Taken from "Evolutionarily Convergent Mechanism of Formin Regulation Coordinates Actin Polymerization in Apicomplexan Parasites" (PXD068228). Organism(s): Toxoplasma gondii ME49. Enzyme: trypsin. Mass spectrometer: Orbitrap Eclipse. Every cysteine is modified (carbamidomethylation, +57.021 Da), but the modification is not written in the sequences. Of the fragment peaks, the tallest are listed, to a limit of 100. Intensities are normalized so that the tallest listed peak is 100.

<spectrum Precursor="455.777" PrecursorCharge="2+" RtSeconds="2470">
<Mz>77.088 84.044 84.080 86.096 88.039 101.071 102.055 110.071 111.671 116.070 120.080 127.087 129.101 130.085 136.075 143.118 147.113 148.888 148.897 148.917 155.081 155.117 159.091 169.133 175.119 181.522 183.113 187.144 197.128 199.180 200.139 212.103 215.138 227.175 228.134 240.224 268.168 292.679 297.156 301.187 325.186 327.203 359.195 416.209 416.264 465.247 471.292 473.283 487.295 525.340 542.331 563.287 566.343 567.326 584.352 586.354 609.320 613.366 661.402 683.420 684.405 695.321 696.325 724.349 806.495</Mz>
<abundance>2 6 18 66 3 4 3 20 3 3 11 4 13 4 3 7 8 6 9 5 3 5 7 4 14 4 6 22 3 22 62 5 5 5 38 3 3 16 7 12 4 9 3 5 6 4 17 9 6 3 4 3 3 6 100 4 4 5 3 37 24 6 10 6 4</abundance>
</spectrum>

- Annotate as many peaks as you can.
  86.10 (immonium L/I); 169.13 (internal VP-CO); 175.12 (y1); 197.13 (internal VP); 200.14 (a2); 228.13 (b2); 268.17 (internal VPA); 292.68 (y6++); 297.16 (internal PAGA); 325.19 (internal VPAG); 327.20 (b3); 416.26 (y4); 487.30 (y5); 567.33 (y6-NH3); 584.35 (y6); 683.42 (y7)

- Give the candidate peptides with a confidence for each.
  NIVPAGALR (0.99)

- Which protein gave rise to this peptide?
  Eukaryotic translation initiation factor 2A (TGME49_204160, S8GDZ2), residues 1106 to 1114.

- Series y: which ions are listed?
  y1, y4, y5, y6 and y7.